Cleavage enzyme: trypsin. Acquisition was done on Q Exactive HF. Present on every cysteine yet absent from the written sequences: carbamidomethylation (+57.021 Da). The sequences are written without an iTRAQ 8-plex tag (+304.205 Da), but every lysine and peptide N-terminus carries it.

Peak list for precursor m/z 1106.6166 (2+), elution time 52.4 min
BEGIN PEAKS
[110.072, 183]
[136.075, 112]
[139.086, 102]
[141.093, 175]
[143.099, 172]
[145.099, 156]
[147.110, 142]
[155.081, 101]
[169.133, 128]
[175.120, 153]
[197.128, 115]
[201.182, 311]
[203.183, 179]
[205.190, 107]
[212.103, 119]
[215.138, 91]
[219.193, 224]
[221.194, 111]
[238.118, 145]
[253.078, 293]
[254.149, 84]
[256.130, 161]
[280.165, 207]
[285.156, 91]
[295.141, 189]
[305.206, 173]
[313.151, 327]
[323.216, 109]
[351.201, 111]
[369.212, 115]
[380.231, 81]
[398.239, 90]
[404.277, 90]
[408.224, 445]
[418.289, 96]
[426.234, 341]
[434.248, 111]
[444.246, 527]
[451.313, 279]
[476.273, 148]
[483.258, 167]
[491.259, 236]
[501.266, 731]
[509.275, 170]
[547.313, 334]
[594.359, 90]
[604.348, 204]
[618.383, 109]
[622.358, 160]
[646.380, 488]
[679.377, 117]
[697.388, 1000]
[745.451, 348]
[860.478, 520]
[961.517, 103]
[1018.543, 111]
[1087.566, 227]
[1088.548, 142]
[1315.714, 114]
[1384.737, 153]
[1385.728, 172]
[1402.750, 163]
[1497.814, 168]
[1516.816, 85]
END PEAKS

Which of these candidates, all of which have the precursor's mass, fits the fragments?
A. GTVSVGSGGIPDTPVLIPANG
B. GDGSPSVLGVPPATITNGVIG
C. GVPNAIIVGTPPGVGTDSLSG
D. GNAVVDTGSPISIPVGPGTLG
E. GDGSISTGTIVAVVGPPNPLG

Pick D, GNAVVDTGSPISIPVGPGTLG. Counting the matched b and y ions gives 0 for A, 0 for B, 0 for C, 12 for D and 0 for E.

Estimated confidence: almost certain
Annotated peaks: [(155.081, "internal GP"), (169.133, "internal PV-CO"), (197.128, "internal PV"), (212.103, "internal GPG"), (215.138, "internal TL"), (238.118, "internal PGT-H2O"), (254.149, "internal PVG"), (256.130, "internal PGT"), (285.156, "internal NAV"), (313.151, "internal GPGT"), (351.201, "internal PVGP"), (369.212, "internal PGTL"), (408.224, "internal PVGPG"), (426.234, "y5-H2O+"), (444.246, "y5+"), (476.273, "b2+"), (483.258, "y6-H2O+"), (501.266, "y6+"), (547.313, "b3+"), (618.383, "a4+"), (646.380, "b4+"), (679.377, "y8-H2O+"), (697.388, "y8+"), (745.451, "b5+"), (860.478, "b6+"), (961.517, "b7+"), (1018.543, "b8+"), (1087.566, "b9-H2O+"), (1088.548, "b9-NH3+"), (1315.714, "b11+"), (1384.737, "b12-H2O+"), (1385.728, "b12-NH3+"), (1402.750, "b12+"), (1497.814, "b13-H2O+")]